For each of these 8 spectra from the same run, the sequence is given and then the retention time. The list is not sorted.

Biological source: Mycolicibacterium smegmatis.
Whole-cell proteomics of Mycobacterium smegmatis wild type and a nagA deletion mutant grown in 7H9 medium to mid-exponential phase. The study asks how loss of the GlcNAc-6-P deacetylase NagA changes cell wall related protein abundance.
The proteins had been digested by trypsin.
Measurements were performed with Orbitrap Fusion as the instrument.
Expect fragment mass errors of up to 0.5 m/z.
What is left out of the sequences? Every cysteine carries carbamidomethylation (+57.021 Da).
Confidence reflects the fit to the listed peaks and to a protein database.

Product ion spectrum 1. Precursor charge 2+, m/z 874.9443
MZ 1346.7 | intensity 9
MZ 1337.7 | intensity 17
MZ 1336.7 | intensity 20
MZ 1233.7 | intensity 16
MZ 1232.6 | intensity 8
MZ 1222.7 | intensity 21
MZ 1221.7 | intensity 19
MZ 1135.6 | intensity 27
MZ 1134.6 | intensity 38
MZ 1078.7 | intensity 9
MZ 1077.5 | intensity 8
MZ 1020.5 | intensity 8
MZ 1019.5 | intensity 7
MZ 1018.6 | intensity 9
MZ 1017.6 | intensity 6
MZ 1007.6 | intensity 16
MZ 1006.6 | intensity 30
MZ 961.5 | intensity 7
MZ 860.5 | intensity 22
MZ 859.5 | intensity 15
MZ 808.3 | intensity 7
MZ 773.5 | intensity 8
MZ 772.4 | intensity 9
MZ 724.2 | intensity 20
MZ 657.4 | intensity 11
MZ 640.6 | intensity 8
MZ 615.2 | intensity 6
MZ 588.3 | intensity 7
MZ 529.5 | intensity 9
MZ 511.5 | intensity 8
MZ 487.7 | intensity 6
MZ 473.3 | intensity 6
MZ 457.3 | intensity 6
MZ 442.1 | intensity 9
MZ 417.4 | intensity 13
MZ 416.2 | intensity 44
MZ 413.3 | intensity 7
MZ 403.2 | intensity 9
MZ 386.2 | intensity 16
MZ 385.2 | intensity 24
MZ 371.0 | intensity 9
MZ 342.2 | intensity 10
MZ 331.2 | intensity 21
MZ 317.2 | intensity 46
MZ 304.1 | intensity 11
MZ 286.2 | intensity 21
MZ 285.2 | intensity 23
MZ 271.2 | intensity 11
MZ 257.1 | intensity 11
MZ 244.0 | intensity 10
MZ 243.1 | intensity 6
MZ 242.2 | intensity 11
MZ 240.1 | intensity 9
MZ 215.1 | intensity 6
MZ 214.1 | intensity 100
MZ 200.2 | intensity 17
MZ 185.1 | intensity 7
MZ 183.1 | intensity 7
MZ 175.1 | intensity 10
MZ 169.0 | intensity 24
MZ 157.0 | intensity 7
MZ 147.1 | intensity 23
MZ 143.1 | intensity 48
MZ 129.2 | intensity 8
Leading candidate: AAAAQDSGAFSDQIVGIK
ID confidence: 0.99
Competing matches: none
Fragment matches: 147.1 is y1 | 317.2 is y3 | 416.2 is y4 | 529.5 is y5 | 657.4 is y6 | 772.4 is y7 | 859.5 is y8 | 1006.6 is y9 | 1077.5 is y10 | 1134.6 is y11 | 1221.7 is y12 | 1336.7 is y13 | 143.1 is b2 | 214.1 is b3 | 285.2 is b4 | 413.3 is b5 | 615.2 is b7 | 129.2 is y1-H2O | 242.2 is y2-H2O | 257.1 is a4 | 385.2 is a5 | 417.4 is y4 isotope | 1007.6 is y9 isotope | 1135.6 is y11 isotope | 1337.7 is y13 isotope
tR = 62.1 min

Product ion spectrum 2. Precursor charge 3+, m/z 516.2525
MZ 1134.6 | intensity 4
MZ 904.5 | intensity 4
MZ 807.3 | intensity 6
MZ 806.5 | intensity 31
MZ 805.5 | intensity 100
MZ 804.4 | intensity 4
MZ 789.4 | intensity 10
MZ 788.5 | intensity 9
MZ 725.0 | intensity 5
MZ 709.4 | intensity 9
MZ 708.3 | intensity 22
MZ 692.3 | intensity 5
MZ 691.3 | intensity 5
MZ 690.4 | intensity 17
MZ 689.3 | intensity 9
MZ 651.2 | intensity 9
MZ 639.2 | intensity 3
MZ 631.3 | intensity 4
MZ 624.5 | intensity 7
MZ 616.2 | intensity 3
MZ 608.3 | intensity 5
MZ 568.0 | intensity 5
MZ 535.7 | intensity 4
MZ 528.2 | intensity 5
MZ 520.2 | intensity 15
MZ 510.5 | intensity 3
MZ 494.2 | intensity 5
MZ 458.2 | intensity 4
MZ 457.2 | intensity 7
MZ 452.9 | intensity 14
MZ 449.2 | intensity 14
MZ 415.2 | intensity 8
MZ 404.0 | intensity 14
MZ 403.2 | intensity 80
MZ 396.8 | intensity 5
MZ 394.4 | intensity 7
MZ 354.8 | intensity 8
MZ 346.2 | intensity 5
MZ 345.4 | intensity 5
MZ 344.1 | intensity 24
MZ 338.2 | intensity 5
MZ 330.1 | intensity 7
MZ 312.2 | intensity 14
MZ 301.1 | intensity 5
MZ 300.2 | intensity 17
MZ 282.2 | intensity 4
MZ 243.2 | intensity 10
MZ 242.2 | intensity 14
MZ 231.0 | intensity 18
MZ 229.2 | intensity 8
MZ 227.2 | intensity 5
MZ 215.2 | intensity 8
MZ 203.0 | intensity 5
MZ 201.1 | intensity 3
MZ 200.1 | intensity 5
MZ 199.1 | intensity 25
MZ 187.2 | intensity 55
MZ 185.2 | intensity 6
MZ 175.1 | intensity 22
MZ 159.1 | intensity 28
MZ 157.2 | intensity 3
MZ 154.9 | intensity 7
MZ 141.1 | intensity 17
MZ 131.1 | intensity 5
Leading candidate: GELIDDVPGMAHHR
ID confidence: 0.99
Competing matches: none
Fragment matches: 175.1 is y1 | 312.2 is y2 | 449.2 is y3 | 520.2 is y4 | 651.2 is y5 | 708.3 is y6 | 354.8 is y6²⁺ | 805.5 is y7 | 403.2 is y7²⁺ | 904.5 is y8 | 452.9 is y8²⁺ | 1134.6 is y10 | 568.0 is y10²⁺ | 624.5 is y11²⁺ | 187.2 is b2 | 300.2 is b3 | 528.2 is b5 | 690.4 is y6-H2O | 282.2 is b3-H2O | 159.1 is a2 | 709.4 is y6 isotope | 806.5 is y7 isotope
tR = 40.2 min

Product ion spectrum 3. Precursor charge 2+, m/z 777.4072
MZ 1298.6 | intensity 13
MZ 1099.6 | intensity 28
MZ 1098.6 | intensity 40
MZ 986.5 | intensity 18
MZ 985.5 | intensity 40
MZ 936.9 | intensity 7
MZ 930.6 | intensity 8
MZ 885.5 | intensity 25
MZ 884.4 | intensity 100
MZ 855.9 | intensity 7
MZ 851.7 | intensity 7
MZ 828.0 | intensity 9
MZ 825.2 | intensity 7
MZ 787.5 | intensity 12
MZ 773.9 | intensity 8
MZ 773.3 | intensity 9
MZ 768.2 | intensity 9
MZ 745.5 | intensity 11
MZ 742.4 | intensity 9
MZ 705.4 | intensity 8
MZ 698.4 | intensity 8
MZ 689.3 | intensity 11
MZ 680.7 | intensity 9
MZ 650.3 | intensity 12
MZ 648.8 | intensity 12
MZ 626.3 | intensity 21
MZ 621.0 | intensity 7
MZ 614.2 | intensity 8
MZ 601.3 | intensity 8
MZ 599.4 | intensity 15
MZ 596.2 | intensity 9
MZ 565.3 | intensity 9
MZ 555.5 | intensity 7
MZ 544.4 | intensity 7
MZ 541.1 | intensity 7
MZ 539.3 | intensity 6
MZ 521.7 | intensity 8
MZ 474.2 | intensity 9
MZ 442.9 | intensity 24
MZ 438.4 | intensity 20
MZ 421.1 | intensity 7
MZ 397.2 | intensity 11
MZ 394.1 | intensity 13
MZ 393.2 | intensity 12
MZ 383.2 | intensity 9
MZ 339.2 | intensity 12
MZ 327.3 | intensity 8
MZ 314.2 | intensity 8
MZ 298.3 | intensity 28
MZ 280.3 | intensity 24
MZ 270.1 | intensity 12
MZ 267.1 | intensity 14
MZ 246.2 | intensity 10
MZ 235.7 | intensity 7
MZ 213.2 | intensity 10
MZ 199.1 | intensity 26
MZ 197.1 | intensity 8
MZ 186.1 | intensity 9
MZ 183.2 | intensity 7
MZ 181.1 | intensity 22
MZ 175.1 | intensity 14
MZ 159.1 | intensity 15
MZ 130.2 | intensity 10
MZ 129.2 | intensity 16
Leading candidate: SAPTVLTPHAGEFAR
ID confidence: 0.99
Competing matches: none
Fragment matches: 175.1 is y1 | 246.2 is y2 | 393.2 is y3 | 650.3 is y6 | 787.5 is y7 | 394.1 is y7²⁺ | 884.4 is y8 | 442.9 is y8²⁺ | 985.5 is y9 | 1098.6 is y10 | 599.4 is y11²⁺ | 1298.6 is y12 | 698.4 is y13²⁺ | 159.1 is b2 | 339.2 is b4-H2O | 885.5 is y8 isotope | 986.5 is y9 isotope | 1099.6 is y10 isotope
tR = 40.1 min

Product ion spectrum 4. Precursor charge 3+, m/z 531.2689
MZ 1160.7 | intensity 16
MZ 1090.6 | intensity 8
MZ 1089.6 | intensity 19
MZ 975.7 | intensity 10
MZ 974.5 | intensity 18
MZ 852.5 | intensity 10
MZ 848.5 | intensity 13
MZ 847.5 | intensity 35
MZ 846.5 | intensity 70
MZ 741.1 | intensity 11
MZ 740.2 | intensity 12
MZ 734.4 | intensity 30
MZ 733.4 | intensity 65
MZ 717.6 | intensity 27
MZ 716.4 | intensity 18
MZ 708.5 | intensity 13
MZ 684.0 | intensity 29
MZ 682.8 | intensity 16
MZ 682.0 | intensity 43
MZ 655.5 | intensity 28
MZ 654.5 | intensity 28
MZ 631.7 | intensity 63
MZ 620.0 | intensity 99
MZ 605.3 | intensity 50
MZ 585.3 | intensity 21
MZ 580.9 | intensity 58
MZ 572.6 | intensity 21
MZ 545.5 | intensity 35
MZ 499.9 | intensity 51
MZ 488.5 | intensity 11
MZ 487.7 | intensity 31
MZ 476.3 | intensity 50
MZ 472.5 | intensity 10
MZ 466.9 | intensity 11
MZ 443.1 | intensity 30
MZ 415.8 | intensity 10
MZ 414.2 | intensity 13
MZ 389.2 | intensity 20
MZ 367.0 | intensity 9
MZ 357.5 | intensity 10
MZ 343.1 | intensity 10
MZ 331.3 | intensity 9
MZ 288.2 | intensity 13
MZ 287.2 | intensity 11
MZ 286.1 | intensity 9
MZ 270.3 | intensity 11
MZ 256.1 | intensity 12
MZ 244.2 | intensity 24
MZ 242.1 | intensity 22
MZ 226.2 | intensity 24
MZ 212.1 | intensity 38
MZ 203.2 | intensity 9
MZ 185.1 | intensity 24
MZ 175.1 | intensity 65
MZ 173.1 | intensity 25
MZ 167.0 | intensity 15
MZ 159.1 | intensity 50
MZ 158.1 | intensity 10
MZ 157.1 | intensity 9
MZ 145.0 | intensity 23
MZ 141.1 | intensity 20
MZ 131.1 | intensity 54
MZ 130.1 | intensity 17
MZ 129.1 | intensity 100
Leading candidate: ASATTADKLQESVDR
ID confidence: 0.99
Competing matches: none
Fragment matches: 175.1 is y1 | 389.2 is y3 | 476.3 is y4 | 605.3 is y5 | 733.4 is y6 | 846.5 is y7 | 974.5 is y8 | 487.7 is y8²⁺ | 1089.6 is y9 | 545.5 is y9²⁺ | 1160.7 is y10 | 580.9 is y10²⁺ | 631.7 is y11²⁺ | 682.0 is y12²⁺ | 717.6 is y13²⁺ | 159.1 is b2 | 331.3 is b4 | 157.1 is y1-H2O | 158.1 is y1-NH3 | 716.4 is y6-NH3 | 708.5 is y13-H2O²⁺ | 141.1 is b2-H2O | 212.1 is b3-H2O | 414.2 is b5-H2O | 131.1 is a2 | 734.4 is y6 isotope | 847.5 is y7 isotope | 975.7 is y8 isotope | 1090.6 is y9 isotope
tR = 27.2 min

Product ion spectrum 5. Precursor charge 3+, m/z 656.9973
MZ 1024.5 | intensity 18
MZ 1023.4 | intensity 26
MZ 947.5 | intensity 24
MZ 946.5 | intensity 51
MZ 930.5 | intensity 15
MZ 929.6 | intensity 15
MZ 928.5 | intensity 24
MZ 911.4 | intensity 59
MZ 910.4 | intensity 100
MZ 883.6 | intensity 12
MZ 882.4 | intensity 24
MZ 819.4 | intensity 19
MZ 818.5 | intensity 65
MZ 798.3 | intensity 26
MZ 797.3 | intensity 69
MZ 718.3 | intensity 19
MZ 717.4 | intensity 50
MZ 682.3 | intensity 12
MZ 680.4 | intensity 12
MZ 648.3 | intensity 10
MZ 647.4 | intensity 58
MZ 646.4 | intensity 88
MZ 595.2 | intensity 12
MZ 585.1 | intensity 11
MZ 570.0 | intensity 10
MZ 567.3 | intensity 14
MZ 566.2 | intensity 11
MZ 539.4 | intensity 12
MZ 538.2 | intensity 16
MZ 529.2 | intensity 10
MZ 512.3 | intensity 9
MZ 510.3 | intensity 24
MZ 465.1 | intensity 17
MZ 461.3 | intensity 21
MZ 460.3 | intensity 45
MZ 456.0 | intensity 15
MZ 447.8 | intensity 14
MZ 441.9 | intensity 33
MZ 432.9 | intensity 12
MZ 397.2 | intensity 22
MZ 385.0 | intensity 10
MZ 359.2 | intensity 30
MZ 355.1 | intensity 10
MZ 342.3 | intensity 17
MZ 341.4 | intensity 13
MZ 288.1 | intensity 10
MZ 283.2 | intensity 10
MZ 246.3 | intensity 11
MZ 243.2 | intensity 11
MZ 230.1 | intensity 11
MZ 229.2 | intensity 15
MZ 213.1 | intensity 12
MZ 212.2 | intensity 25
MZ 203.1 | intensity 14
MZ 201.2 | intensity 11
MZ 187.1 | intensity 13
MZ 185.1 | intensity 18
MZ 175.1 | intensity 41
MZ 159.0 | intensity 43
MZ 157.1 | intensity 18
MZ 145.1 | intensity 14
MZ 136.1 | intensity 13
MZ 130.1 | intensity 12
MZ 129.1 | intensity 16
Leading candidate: DDGLHGSDLIQTAWTLAR
ID confidence: 0.99
Competing matches: none
Fragment matches: 175.1 is y1 | 246.3 is y2 | 359.2 is y3 | 460.3 is y4 | 646.4 is y5 | 717.4 is y6 | 818.5 is y7 | 946.5 is y8 | 288.1 is b3 | 538.2 is b5 | 595.2 is b6 | 682.3 is b7 | 797.3 is b8 | 910.4 is b9 | 456.0 is b9²⁺ | 1023.4 is b10 | 512.3 is b10²⁺ | 157.1 is y1-H2O | 928.5 is y8-H2O | 203.1 is a2 | 567.3 is a6 or b11-H2O²⁺ | 159.0 is imm W | 718.3 is y6 isotope | 798.3 is b8 isotope | 819.4 is y7 isotope | 911.4 is b9 isotope | 929.6 is y8-H2O isotope | 947.5 is y8 isotope | 1024.5 is b10 isotope
tR = 101.9 min

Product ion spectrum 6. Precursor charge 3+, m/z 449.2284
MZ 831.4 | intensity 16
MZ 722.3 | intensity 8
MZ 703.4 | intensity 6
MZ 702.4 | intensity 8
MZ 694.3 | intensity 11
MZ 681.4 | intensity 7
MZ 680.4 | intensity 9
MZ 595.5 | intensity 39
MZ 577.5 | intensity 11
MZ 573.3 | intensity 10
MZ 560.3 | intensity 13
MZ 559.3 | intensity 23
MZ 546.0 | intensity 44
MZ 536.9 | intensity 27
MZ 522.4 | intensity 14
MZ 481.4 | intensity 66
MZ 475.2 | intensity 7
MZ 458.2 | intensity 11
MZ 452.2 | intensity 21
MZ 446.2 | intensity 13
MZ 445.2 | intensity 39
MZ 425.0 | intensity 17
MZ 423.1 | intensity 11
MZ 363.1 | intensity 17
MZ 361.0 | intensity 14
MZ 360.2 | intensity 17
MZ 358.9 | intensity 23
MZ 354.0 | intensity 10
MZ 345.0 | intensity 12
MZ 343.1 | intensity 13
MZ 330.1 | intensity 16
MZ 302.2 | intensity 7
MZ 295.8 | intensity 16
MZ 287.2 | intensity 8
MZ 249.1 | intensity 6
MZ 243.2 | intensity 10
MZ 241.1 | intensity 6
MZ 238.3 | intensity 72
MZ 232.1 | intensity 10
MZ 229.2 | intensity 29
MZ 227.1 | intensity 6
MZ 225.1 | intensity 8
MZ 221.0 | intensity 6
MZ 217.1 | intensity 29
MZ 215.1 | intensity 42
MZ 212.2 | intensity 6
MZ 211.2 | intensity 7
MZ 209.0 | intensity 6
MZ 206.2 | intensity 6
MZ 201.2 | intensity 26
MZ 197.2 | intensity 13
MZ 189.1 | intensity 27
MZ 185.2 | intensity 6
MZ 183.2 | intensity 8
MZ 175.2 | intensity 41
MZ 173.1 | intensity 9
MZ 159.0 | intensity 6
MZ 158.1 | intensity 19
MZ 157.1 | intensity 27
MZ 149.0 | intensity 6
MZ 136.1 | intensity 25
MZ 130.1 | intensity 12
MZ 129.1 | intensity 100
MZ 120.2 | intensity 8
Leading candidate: GVVEIEEDSRGR
ID confidence: 0.99
Competing matches: none
Fragment matches: 175.2 is y1 | 232.1 is y2 | 475.2 is y4 | 238.3 is y4²⁺ | 295.8 is y5²⁺ | 425.0 is y7²⁺ | 481.4 is y8²⁺ | 546.0 is y9²⁺ | 595.5 is y10²⁺ | 157.1 is b2 | 215.1 is y2-NH3 | 458.2 is y4-NH3 | 573.3 is y5-NH3 | 702.4 is y6-NH3 | 577.5 is b11-H2O²⁺ | 129.1 is a2
tR = 27.6 min

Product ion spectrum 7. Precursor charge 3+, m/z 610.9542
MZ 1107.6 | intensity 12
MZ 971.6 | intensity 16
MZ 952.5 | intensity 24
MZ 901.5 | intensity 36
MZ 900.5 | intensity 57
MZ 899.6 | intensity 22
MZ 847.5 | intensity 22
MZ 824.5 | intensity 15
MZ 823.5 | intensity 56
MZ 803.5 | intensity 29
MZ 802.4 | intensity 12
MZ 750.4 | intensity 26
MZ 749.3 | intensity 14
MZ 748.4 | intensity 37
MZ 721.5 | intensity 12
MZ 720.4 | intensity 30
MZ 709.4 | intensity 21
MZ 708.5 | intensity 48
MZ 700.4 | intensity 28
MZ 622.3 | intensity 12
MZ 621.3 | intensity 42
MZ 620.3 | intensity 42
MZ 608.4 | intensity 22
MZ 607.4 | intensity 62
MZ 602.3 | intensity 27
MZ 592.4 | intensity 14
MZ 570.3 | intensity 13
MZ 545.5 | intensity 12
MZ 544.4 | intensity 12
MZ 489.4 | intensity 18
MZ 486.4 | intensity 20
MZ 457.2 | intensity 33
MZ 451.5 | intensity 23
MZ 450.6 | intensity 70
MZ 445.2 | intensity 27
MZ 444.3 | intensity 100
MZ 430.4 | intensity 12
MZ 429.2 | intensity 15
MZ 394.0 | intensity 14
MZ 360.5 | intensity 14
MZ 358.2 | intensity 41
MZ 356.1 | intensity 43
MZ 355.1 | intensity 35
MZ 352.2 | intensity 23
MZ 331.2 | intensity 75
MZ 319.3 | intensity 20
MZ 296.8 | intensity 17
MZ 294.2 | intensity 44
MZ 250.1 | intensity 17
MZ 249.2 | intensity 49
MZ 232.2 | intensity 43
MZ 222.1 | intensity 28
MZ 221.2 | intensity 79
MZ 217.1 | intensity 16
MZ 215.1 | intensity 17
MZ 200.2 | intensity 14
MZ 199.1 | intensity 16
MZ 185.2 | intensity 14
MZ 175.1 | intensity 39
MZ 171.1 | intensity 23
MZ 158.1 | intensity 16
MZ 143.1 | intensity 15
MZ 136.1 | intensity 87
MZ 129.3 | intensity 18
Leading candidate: VGHYYQMEDTYLVGR
ID confidence: 0.99
Competing matches: none
Fragment matches: 175.1 is y1 | 232.2 is y2 | 331.2 is y3 | 444.3 is y4 | 607.4 is y5 | 708.5 is y6 | 823.5 is y7 | 952.5 is y8 | 294.2 is b3 | 457.2 is b4 | 620.3 is b5 | 748.4 is b6 | 215.1 is y2-NH3 | 602.3 is b5-H2O | 136.1 is imm Y | 445.2 is y4 isotope | 608.4 is y5 isotope | 709.4 is y6 isotope | 749.3 is b6 isotope | 824.5 is y7 isotope
tR = 52.8 min

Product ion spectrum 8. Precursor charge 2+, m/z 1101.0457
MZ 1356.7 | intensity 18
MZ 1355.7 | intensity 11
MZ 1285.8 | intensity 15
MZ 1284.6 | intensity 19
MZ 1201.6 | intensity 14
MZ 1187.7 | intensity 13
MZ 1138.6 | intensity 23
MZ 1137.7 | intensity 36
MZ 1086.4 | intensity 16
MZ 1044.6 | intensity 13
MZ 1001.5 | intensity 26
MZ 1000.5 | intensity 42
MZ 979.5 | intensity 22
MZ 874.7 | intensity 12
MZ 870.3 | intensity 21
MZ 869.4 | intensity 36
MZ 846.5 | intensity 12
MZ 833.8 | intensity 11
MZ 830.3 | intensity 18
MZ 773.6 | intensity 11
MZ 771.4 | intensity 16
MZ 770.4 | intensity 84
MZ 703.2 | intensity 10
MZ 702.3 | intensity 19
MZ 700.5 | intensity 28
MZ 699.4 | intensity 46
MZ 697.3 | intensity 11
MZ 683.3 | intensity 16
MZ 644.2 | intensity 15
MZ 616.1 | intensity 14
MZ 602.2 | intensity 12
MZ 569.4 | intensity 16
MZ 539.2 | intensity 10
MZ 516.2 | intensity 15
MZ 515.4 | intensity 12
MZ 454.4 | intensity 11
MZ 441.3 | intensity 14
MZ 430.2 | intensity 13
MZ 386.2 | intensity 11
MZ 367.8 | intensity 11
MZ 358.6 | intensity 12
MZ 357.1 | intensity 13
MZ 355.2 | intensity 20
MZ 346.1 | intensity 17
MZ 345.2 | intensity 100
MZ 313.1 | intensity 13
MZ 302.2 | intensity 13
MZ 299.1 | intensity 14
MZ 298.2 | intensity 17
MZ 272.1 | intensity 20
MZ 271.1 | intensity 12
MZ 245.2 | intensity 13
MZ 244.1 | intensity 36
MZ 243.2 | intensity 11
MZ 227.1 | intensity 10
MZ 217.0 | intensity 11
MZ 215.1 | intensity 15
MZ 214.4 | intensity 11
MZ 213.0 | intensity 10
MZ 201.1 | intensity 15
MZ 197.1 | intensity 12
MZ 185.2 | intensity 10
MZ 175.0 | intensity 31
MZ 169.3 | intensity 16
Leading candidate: LMGAGITSDAFHMVAPAADGLR
ID confidence: 0.99
Competing matches: none
Fragment matches: 175.0 is y1 | 345.2 is y3 | 602.2 is y6 | 699.4 is y7 | 770.4 is y8 | 869.4 is y9 | 1000.5 is y10 | 1137.7 is y11 | 569.4 is y11²⁺ | 1284.6 is y12 | 1355.7 is y13 | 1044.6 is y21²⁺ | 245.2 is b2 | 302.2 is b3 | 430.2 is b5 | 846.5 is b9 | 1201.6 is b12 | 227.1 is b2-H2O | 355.2 is b4-H2O | 515.4 is a6 | 771.4 is y8 isotope | 870.3 is y9 isotope | 1001.5 is y10 isotope | 1138.6 is y11 isotope | 1285.8 is y12 isotope
tR = 87.2 min